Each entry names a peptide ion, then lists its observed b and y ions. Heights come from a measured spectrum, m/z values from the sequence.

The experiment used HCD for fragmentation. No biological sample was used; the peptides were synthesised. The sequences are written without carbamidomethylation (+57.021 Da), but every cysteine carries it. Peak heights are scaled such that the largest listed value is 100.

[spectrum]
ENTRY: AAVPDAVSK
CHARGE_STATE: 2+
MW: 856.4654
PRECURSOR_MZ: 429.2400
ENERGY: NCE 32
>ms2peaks
616.330;100 (y(6))
308.669;37 (y(6) 2+)
143.081;29 (b(2))
404.250;20 (y(4))
234.145;17 (y(2))
519.277;12 (y(5))
715.398;9 (y(7))
333.213;8 (y(3))
242.150;7 (b(3))
147.113;5 (y(1))
358.203;3 (y(7) 2+)
786.436;1 (y(8))

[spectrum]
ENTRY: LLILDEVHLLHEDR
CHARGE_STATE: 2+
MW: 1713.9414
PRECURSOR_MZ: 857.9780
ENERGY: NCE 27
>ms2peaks
744.894;100 (y(12) 2+)
919.474;99 (y(7))
688.352;74 (y(11) 2+)
227.175;69 (b(2))
669.331;64 (y(5))
556.247;56 (y(4))
1262.612;44 (y(10))
1375.696;41 (y(11))
175.119;38 (y(1))
782.416;36 (y(6))
1018.543;34 (y(8))
340.259;31 (b(3))
290.146;30 (y(2))
1159.708;26 (b(10))
933.540;24 (b(8))
1147.585;21 (y(9))
1046.625;20 (b(9))
631.810;16 (y(10) 2+)
568.370;16 (b(5))
1425.810;16 (b(12))
574.296;15 (y(9) 2+)

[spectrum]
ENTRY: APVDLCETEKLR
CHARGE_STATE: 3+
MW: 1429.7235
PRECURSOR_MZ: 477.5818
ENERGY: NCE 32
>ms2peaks
582.290;100 (y(9) 2+)
631.824;63 (y(10) 2+)
524.776;47 (y(8) 2+)
468.234;46 (y(7) 2+)
646.388;31 (y(5))
169.097;30 (b(2))
935.461;30 (y(7))
775.431;28 (y(6))
416.298;19 (y(3))
545.341;18 (y(4))
175.119;16 (y(1))
288.203;12 (y(2))
680.350;11 (y(11) 2+)
1163.573;9 (y(9))
323.698;8 (y(5) 2+)
1048.546;7 (y(8))
383.193;3 (b(4))
268.166;2 (b(3))
388.219;2 (y(6) 2+)
572.271;1 (b(10) 2+)
208.653;1 (y(3) 2+)
1262.641;1 (y(10))
496.277;1 (b(5))
273.174;1 (y(4) 2+)
656.307;1 (b(6))

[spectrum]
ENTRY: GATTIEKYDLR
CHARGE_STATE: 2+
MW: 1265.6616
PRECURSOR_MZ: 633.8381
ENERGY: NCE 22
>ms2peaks
288.203;100 (y(2))
979.473;56 (b(9))
823.431;14 (y(6))
569.809;12 (y(9) 2+)
694.388;8 (y(5))
519.285;7 (y(8) 2+)
566.293;7 (y(4))
936.515;6 (y(7))
444.245;3 (b(5))
331.161;3 (b(4))
175.119;3 (y(1))
573.288;3 (b(6))
1037.563;2 (y(8))
230.114;2 (b(3))
864.446;2 (b(8))
403.230;2 (y(3))
468.761;2 (y(7) 2+)
701.383;1 (b(7))
1092.557;1 (b(10))
1138.610;1 (y(9))
129.066;1 (b(2))

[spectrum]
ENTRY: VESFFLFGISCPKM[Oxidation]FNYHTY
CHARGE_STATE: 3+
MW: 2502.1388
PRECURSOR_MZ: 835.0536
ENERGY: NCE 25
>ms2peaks
229.118;100 (b(2))
890.895;99 (y(14) 2+)
1138.021;83 (y(18) 2+)
947.437;71 (y(15) 2+)
817.361;58 (y(13) 2+)
1020.971;56 (y(16) 2+)
316.150;36 (b(3))
1216.546;33 (y(9))
1094.505;32 (y(17) 2+)
420.188;23 (y(3))
1463.608;16 (y(11))
688.792;11 (y(10) 2+)
732.308;10 (y(11) 2+)
1202.542;10 (y(19) 2+)
788.850;9 (y(12) 2+)
608.776;9 (y(9) 2+)
610.287;8 (b(5))
1161.540;8 (b(19) 2+)

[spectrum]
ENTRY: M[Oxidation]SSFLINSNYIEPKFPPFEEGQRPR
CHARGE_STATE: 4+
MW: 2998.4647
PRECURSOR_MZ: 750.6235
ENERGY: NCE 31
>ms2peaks
792.918;100 (y(13) 2+)
235.075;90 (b(2))
606.810;64 (y(10) 2+)
857.439;36 (y(14) 2+)
913.981;28 (y(15) 2+)
680.344;27 (y(11) 2+)
175.119;23 (y(1))
769.050;19 (y(19) 3+)
742.395;19 (y(6))
1153.072;18 (y(19) 2+)
322.107;16 (b(3))
995.513;15 (y(16) 2+)
806.745;14 (y(20) 3+)
272.172;12 (y(2))
731.036;11 (y(18) 3+)
844.440;11 (y(21) 3+)
744.391;11 (y(12) 2+)
558.283;11 (y(9) 2+)
307.180;11 (y(5) 2+)
1212.612;10 (y(10))
1096.050;9 (y(18) 2+)
371.701;8 (y(6) 2+)
528.948;8 (y(13) 3+)
582.259;8 (b(5))
1209.614;7 (y(20) 2+)
695.343;7 (b(6))
1052.534;7 (y(17) 2+)
469.175;7 (b(4))
613.353;6 (y(5))
664.011;6 (y(16) 3+)

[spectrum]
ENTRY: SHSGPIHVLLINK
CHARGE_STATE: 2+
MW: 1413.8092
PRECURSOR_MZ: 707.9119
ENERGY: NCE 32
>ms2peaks
225.098;100 (b(2))
261.156;45 (y(2))
464.754;28 (b(9) 2+)
408.212;25 (b(8) 2+)
312.130;19 (b(3))
521.296;18 (b(10) 2+)
358.677;17 (b(7) 2+)
374.240;15 (y(3))
1190.726;15 (y(11))
1041.584;11 (b(10))
147.113;11 (y(1))
815.416;9 (b(8))
487.324;9 (y(4))
928.500;9 (b(9))
716.347;9 (b(7))
600.408;8 (y(5))
1103.693;8 (y(10))
1154.668;7 (b(11))
579.289;6 (b(6))
369.152;5 (b(4))
595.866;5 (y(11) 2+)
836.535;4 (y(7))
664.396;4 (y(12) 2+)
1046.672;4 (y(9))
577.838;3 (b(11) 2+)
699.476;2 (y(6))
634.859;2 (b(12) 2+)
1268.711;1 (b(12))
418.771;1 (y(7) 2+)
523.840;1 (y(9) 2+)
949.619;1 (y(8))
466.204;1 (b(5))

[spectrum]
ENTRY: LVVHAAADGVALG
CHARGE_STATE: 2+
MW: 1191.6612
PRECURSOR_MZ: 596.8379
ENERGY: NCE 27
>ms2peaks
1004.552;100 (b(11))
933.515;46 (b(10))
834.447;36 (b(9))
189.123;36 (y(2))
467.261;32 (b(10) 2+)
502.780;23 (b(11) 2+)
417.727;9 (b(9) 2+)
260.160;8 (y(3))
777.425;6 (b(8))
662.398;6 (b(7))
591.361;5 (b(6))
520.324;5 (b(5))
449.287;2 (b(4))
559.322;2 (b(12) 2+)
213.160;1 (b(2))
980.516;1 (y(11))
389.216;1 (b(8) 2+)
359.229;1 (y(4))
531.277;1 (y(6))
312.228;1 (b(3))
416.250;1 (y(5))

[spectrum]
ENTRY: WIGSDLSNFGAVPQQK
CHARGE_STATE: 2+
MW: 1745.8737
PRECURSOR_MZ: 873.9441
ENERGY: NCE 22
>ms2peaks
500.283;100 (y(4))
1247.605;33 (b(12))
1447.718;23 (y(14))
1075.553;13 (y(10))
727.410;12 (y(7))
599.351;11 (y(5))
300.171;10 (b(2))
724.362;7 (y(14) 2+)
988.521;7 (y(9))
1188.637;6 (y(11))
559.251;6 (b(5))
672.335;5 (b(6))
1148.537;5 (b(11))
1303.664;4 (y(12))
780.904;4 (y(15) 2+)
1020.479;4 (b(9))
275.171;3 (y(2))
1390.696;3 (y(13))
670.388;2 (y(6))
759.367;2 (b(7))
357.192;2 (b(3))
147.113;2 (y(1))
444.224;2 (b(4))
403.230;1 (y(3))
1077.500;1 (b(10))
1600.775;1 (b(15))
1472.717;1 (b(14))

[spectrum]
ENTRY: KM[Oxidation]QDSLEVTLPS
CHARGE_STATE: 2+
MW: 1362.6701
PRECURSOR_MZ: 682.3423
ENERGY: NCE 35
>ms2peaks
203.103;100 (y(2))
848.382;19 (b(7))
719.339;11 (b(6))
1048.498;7 (b(9))
947.450;6 (b(8))
606.255;4 (b(5))
524.753;3 (b(9) 2+)
316.187;3 (y(3))
276.138;3 (b(2))
1161.582;3 (b(10))
424.695;3 (b(7) 2+)
519.223;3 (b(4))
106.050;2 (y(1))
404.196;2 (b(3))